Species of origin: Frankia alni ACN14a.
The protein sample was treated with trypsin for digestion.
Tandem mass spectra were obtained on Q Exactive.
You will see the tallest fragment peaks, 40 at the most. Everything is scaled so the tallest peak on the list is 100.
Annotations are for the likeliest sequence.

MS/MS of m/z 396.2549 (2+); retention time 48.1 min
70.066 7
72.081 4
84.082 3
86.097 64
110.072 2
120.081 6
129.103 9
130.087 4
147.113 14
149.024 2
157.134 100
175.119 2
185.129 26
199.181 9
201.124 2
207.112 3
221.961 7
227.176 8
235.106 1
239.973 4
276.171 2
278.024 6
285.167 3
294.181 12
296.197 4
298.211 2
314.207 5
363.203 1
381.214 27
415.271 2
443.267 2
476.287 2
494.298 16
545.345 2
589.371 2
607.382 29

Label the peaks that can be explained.
y1 +K: 147.113
y2 +F: 294.181
y3 +S: 381.214
y4 +L: 494.298
y5 +L: 607.382
b2 +AI: 185.129
b3 +L: 298.211
y1-H2O: 129.103
y1-NH3: 130.087
y2-H2O: 276.171
y3-H2O: 363.203
y4-H2O: 476.287
y5-H2O: 589.371
a2: 157.134
int IL-CO: 199.181
int LS: 201.124
int SF-CO: 207.112
int IL: 227.176
int SF: 235.106
int LLS-H2O: 296.197
int LLS: 314.207
immonium K-NH3: 84.082
immonium L/I: 86.097
immonium F: 120.081

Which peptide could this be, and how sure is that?
AILLSFK, 0.99

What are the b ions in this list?
b2 and b3.

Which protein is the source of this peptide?
2,3,4,5-tetrahydropyridine-2-carboxylate N-succinyltransferase (dapD, Q0RCS7), residues 69 to 75.